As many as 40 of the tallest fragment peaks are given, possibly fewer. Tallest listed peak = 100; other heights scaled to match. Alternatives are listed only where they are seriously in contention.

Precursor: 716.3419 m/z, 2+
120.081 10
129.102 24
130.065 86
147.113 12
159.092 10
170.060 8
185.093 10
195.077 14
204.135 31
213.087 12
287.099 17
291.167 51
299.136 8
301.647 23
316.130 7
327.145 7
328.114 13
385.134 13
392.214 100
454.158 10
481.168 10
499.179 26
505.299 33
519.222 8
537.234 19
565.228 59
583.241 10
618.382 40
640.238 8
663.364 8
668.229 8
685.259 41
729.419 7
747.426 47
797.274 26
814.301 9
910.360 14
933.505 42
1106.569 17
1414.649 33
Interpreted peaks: y1 at 147.113 | y2 at 204.135 | y3 at 291.167 | y4 at 392.214 | y5 at 505.299 | y6 at 618.382 | y7 at 747.426 | y8 at 933.505 | b2 at 213.087 | b3 at 328.114 | b4 at 385.134 | b5 at 499.179 | b6 at 685.259 | b7 at 814.301 | y1-H2O at 129.102 | y7-H2O at 729.419 | b2-H2O at 195.077 | b5-H2O at 481.168 | b6-NH3 at 668.229 | b7-NH3 at 797.274 | b8-NH3 at 910.360 | a2 at 185.093 | int(DGN) at 287.099 | int(WE) at 316.130 | Imm-W at 159.092
Rank 1: (pyro)-QTDGNWELITSGK [99%]
Modifications: cyclisation to pyroglutamate on the N-terminus; Monoisotopic mass: 1430.6678 Da; Error: +1.0 ppm; Share of listed intensity explained: 66%; Bond coverage: 11 of 12; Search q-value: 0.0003; Order not shown by the fragments: Q1-T2

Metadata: Species sampled: Xenopus laevis. Sample details: material: calvaria bone (frontoparietal); time: stage NF60 (metamorphic tadpole). Protease for the digest: trypsin. Tandem mass spectra were obtained on Q Exactive HF-X. Where isotope peaks gave a fragment's charge, it was converted to its singly charged m/z.